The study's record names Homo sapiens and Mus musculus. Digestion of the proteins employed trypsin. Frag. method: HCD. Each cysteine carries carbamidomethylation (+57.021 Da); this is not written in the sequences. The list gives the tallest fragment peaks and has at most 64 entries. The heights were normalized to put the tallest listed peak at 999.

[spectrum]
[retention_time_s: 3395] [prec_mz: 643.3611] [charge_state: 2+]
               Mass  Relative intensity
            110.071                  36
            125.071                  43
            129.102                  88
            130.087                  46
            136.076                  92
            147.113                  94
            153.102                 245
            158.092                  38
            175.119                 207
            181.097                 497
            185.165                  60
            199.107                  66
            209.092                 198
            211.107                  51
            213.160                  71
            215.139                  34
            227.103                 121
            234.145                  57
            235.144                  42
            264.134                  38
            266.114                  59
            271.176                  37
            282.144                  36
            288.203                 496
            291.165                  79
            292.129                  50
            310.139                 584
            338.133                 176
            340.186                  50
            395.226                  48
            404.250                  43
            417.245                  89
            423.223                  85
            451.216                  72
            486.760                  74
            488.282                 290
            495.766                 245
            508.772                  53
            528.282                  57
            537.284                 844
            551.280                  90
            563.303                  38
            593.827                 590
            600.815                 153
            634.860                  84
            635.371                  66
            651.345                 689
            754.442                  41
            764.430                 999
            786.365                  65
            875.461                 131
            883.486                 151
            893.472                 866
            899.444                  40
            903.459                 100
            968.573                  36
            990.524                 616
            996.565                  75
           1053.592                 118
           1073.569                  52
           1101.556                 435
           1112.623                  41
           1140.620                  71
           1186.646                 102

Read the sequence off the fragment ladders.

Precursor: m/z 643.3611; charge: 2+; neutral mass: 1284.708 Da.

Reading the y ions from the C-terminus, with water plus a proton (19.018) as the start:
y1 175.119: +156.101 = R
y2 288.203: +113.084 = L/I
y3 417.245: +129.042 = E
y4 488.282: +71.037 = A
y5 651.345: +163.063 = Y
y6 764.430: +113.085 = L/I
y7 893.472: +129.042 = E
y8 990.524: +97.052 = P
y9 1073.569: +83.045 = T(-18.01)
y10 1186.646: +113.077 = L/I
The last y ion falls 99.07 short of MH+, which corresponds to V

b series from the N-terminal end, starting value H+ (1.007):
b2 213.160: +212.153 = perhaps L/I + V (order unknown)
b(n) 635.371: +422.211 = a stretch that the mass alone does not identify

The peptide comes out as VLT(-h2o)PELYAELR, calculated mass 1284.708 Da. The masses do not tell L from I, so that choice is not read from the ladders.

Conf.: 0.90
Fragment annotation: 136.08 imm Y, 153.10 internal T(-h2o)P-CO, 158.09 y_1-NH3, 175.12 y_1, 181.10 internal T(-h2o)P, 185.17 a_2, 199.11 internal PE-CO, 209.09 internal PE-H2O, 213.16 b_2, 227.10 internal PE, 271.18 y_2-NH3, 288.20 y_2, 292.13 internal T(-h2o)PE-H2O, 310.14 internal T(-h2o)PE, 340.19 internal PEL, 417.25 y_3, 423.22 internal LT(-h2o)PE, 486.76 y_8-H2O++, 488.28 y_4, 495.77 y_8++, 528.28 y_9-H2O++, 537.28 y_9++, 593.83 y_10++, 635.37 b_6, 651.35 y_5, 764.43 y_6, 875.46 y_7-H2O, 893.47 y_7, 990.52 y_8, 1073.57 y_9, 1186.65 y_10